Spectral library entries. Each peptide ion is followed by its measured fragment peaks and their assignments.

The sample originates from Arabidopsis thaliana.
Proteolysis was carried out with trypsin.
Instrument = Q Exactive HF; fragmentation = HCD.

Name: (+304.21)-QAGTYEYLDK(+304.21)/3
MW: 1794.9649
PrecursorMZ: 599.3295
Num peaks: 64
102.056 8 E immonium
110.072 3
119.050 6
120.081 3
136.076 100 Y immonium
141.066 1
173.129 1
175.119 2
199.108 1
201.124 2
202.087 1
212.041 1
212.103 2
227.103 2
230.171 10
232.177 2
237.124 2 internal TY-28
247.108 2 internal TY-18
248.194 1
249.160 5
252.659 1
265.119 5 internal TY
276.088 1
293.113 7 internal YE
305.214 10 intact tag
308.691 2
322.241 1
322.688 3
331.694 3
388.288 4
390.222 7
390.304 1
404.220 1
405.279 2 a1
418.298 4
433.273 17 b1
450.316 1
451.320 29 y1
452.283 1
468.740 1
476.316 1 a2
504.311 8 b2
508.342 2
548.377 3
551.353 1
552.367 2
561.332 11 b3
565.344 1
566.348 35 y2
581.362 2
595.374 1
618.349 3
634.385 5 a4
644.369 16 b4-18
662.380 26 b4
679.431 12 y3
797.448 3 a5
807.432 3 b5-18
825.443 9 b5
842.494 3 y4
926.490 3 a6
954.485 19 b6
1089.577 1
1117.572 1 y6-17
Estimated confidence: high

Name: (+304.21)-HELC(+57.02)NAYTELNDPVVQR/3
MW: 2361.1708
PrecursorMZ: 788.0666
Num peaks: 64
102.056 5 E immonium
136.076 11 Y immonium
158.092 5 y1-17
159.343 3
169.133 3 internal PV-28
175.119 32 y1
197.128 6 internal PV
213.087 5 internal DP
230.170 7
231.098 5 internal TE
275.081 6 internal C(+57.02)N
286.162 16 b2^2
301.774 12
303.177 7 y2
305.214 8 intact tag
321.208 4
339.166 4
342.704 13 b3^2
343.160 3 internal LND
346.117 8 internal C(+57.02)NA
361.219 10
377.214 9
402.245 5 y3
405.177 5
408.719 12
422.719 19 b4^2
433.169 4
434.232 14
442.272 15 b1
451.318 12
457.229 4
465.742 5
479.738 46 b5^2
489.335 3
501.261 5
515.258 44 b6^2
517.366 4
571.315 26 b2
574.279 6
581.339 6 y5-17
583.290 5
598.366 100 y5
604.364 5
638.308 4 b8-18^2
638.803 5 b8-17^2
684.401 19 b3
713.397 6 y6
729.376 9
738.399 9
827.437 14 y7
830.397 24
879.941 4
880.435 7
929.475 5
940.532 11 y8
958.483 6 b5
1029.519 6 b6
1069.580 8
1103.571 4
1104.591 8
1137.544 4
1170.612 15 y10
1315.665 4 y11-18
1333.696 8
Estimated confidence: high

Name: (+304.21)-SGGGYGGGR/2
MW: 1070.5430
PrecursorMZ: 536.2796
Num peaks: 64
101.601 3
101.713 4
101.824 4
101.935 3
112.087 17 R-17 immonium
115.087 7
116.071 5
136.076 18 Y immonium
158.093 24 y1-17
172.108 4
175.119 38 y1
214.119 4
215.113 7 y2-17
219.504 3
230.170 14
232.177 3
246.157 9
272.135 10 y3-17
289.162 3 y3
299.062 13
305.214 6 intact tag
329.157 12 y4-17
346.184 5 y4
392.246 4 b1
451.320 6
492.219 4 y5-17
503.287 5
503.788 27
518.277 5
527.275 3 precursor-18^2
563.311 19 b4
566.272 3 y6
651.309 3
663.284 4 y8-17
680.310 9 y8
698.378 7 a5
726.374 9 b5
758.328 3
767.342 7
783.396 6 b6
824.363 5
840.420 5 b7
842.386 12
846.436 4
847.433 6
849.443 10
850.448 12
856.399 3
894.393 9
896.400 11
897.401 18
898.403 18
899.407 18
911.416 31
912.416 47
914.341 3
914.424 81
915.346 4
915.427 90
916.432 100
941.417 4
942.419 6
943.423 6
944.425 6
Estimated confidence: high

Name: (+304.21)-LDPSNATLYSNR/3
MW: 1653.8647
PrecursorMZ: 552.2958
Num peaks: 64
101.072 12
102.055 25
110.072 27
112.087 14 R-17 immonium
120.081 11
136.076 73 Y immonium
158.093 9 y1-17
167.082 7
175.119 28 y1
187.145 7
197.129 5
226.083 9
227.103 5
230.171 39
232.177 8
249.160 6
272.136 7 y2-17
281.125 5
305.214 43 intact tag
359.168 6 y3-17
362.237 5
376.194 12 y3
388.288 21
390.304 12 a1
404.283 19
418.298 38 b1
433.783 24
434.256 10
451.320 91
468.278 8
473.305 8
476.328 14
490.326 41
491.315 24
508.342 6
532.322 5
533.326 100 b2
538.353 10
539.258 36 y4
557.859 11
562.352 10
562.836 9
571.356 15
571.857 32
579.381 6
580.363 21
581.363 28
628.399 8
652.342 23 y5
661.375 5
689.416 12 a4
699.400 17 b4-18
717.411 45 b4
727.383 8
732.383 7
744.424 6
753.389 20 y6
816.478 12
824.446 10
861.427 7
862.431 8
946.551 5
947.550 7
948.554 7
Estimated confidence: high